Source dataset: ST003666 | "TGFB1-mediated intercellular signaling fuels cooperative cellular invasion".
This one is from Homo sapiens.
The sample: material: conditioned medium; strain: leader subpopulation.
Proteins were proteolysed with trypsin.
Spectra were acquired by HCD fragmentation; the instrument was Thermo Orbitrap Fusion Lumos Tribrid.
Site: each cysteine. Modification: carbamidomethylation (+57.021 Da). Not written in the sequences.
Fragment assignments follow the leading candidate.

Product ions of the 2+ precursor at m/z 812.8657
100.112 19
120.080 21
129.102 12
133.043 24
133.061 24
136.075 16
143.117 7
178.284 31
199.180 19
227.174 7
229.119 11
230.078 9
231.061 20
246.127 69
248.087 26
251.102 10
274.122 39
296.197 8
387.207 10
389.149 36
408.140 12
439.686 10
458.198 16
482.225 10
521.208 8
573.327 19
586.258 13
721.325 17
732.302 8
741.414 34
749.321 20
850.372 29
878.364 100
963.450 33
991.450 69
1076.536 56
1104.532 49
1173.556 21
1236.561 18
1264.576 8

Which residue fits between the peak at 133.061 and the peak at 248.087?
Gap 115.026: aspartate (D), residue mass 115.027.

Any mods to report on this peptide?
The answer is no.

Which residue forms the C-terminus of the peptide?
N = asparagine.

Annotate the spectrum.
y1: 133.061
y2: 248.087
y4: 521.208
b4: 458.198
b5: 586.258
b6: 749.321
b7: 878.364
b7++: 439.686
b8: 991.450
b9: 1104.532
y2-H2O: 230.078
y2-NH3: 231.061
a6: 721.325
a7: 850.372
a8: 963.450
a9: 1076.536
internal LL-CO: 199.180
internal LL: 227.174
internal LD: 229.119
internal LC-CO: 246.127
internal LC: 274.122
internal LLC: 387.207
internal CLD: 389.149
immonium C(cam): 133.043
immonium Y: 136.075

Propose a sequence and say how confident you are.
ADRDQYELLCLDN, 99%

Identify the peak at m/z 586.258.
Assignment for m/z 586.258: b5, i.e. the first 5 residues (ADRDQ), charge 1+.

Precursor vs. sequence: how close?
A theoretical m/z of 812.8672 puts the error at -1.9 ppm.

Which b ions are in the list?
b4, b5, b6, b7, b8 and b9.

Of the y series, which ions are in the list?
y1, y2 and y4.